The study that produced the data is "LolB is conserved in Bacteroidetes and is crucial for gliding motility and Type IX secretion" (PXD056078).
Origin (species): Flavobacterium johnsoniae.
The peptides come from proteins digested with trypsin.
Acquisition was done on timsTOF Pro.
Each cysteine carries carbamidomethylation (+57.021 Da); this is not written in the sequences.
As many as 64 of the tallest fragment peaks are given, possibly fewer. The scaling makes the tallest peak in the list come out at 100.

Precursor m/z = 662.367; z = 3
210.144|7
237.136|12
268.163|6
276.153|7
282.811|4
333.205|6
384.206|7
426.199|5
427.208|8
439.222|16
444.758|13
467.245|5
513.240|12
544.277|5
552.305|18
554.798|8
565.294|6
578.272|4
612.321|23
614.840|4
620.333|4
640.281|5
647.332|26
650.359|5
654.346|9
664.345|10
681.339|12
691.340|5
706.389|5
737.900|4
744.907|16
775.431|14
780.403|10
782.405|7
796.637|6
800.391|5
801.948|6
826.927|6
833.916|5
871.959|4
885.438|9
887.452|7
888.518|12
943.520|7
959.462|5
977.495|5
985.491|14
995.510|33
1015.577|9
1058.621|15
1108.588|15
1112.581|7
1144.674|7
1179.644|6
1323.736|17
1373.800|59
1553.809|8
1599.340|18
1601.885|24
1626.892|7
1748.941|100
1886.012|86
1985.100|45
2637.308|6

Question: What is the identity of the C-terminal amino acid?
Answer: K, that is, lysine.

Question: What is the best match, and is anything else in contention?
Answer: VHFIDPAFGLLKGEQVSK - very high, 99%

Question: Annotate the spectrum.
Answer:
  1748.941 y16
  1886.012 y17
  1373.800 y13
  647.332 y6
  1601.885 y15
  612.321 b5
  744.907 y14²⁺
  1058.621 y10
  775.431 y7
  444.758 y8²⁺
  888.518 y8
  237.136 b2
  780.403 b7
  384.206 b3
  943.520 y17²⁺
  826.927 b15²⁺

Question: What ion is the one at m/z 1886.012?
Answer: m/z: 1886.012 | Ion: y17 | Description: the last 17 residues (HFIDPAFGLLKGEQVSK), charge 1+